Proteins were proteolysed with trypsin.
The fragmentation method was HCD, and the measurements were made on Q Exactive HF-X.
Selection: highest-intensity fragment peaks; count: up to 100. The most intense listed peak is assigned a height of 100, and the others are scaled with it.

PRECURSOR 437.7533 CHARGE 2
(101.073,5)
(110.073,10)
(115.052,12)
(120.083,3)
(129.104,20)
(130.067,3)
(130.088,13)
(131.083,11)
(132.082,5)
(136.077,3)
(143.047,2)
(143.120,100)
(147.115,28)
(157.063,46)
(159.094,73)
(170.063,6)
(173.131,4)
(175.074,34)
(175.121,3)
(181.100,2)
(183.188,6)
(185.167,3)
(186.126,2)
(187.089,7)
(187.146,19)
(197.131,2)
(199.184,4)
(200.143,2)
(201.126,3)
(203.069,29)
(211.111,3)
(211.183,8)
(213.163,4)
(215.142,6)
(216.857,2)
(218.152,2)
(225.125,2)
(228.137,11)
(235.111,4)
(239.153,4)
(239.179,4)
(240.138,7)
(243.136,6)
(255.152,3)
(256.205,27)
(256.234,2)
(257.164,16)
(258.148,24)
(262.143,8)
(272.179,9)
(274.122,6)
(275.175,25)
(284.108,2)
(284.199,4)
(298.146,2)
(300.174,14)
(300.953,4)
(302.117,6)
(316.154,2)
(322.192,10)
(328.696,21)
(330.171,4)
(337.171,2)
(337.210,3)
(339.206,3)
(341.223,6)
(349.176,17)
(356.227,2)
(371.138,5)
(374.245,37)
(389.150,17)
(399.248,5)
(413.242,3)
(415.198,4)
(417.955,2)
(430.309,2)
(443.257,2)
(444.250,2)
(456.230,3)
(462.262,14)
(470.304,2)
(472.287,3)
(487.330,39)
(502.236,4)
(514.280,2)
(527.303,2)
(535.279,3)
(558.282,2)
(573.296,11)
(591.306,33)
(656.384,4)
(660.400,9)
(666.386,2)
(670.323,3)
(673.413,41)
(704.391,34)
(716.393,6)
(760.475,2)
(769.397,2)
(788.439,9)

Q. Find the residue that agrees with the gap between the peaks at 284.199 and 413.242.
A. With a residue mass of 129.043, glutamate (E) matches the gap of 129.043.

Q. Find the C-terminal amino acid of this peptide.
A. Lysine, symbol K.

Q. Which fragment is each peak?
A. 129.104 y1-H2O, 130.088 y1-NH3, 143.120 a2, 147.115 y1, 256.205 a3, 262.143 y2, 284.199 b3, 316.154 internal TVD, 330.171 internal ETV, 413.242 b4, 443.257 internal IETV, 444.250 y4-H2O, 462.262 y4, 573.296 y5-H2O, 591.306 y5, 704.391 y6

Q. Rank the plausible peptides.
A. VAIETVDK (99%)
Likely interfering peptide: SDWLVQK, charge 2, m/z 438.24; its peaks: 203.069 b2, 275.175 y2, 374.245 y3, 389.150 b3, 487.330 y4, 502.236 b4, 673.413 y5, 788.439 y6